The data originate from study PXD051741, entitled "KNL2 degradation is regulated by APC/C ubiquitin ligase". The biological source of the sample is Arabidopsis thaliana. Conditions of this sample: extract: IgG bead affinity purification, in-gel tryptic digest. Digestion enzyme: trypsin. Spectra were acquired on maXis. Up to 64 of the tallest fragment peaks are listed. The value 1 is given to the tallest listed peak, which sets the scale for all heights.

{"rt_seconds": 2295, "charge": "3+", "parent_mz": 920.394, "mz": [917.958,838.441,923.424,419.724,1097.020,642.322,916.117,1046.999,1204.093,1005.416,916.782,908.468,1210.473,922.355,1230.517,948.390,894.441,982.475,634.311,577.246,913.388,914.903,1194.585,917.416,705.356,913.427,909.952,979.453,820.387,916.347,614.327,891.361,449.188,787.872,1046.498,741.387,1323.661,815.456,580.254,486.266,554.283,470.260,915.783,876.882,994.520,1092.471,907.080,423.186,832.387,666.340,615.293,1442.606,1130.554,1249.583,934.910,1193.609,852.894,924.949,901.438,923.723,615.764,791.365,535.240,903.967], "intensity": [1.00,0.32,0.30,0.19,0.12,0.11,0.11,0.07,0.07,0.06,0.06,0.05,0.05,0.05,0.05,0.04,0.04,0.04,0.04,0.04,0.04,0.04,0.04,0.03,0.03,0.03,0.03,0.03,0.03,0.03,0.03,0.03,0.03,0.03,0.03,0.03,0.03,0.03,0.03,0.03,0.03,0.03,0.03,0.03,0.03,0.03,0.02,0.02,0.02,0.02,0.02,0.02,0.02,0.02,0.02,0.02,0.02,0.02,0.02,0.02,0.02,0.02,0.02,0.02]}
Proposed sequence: [Delta:H(2)C(2)]-MYQGAGGEAGGPGASGMDDDAPPASGGAGPK, 35%
Measured neutral mass: 2758.160 Da
Matched peaks: y(6) 486.266, y(9) 741.387, y(10) 838.441, y(10)++ 419.724, y(16) 1442.606, y(22)++ 934.910, b(3) 449.188, b(5) 577.246, b(9) 891.361, b(10) 948.390, b(11) 1005.416, b(14) 1230.517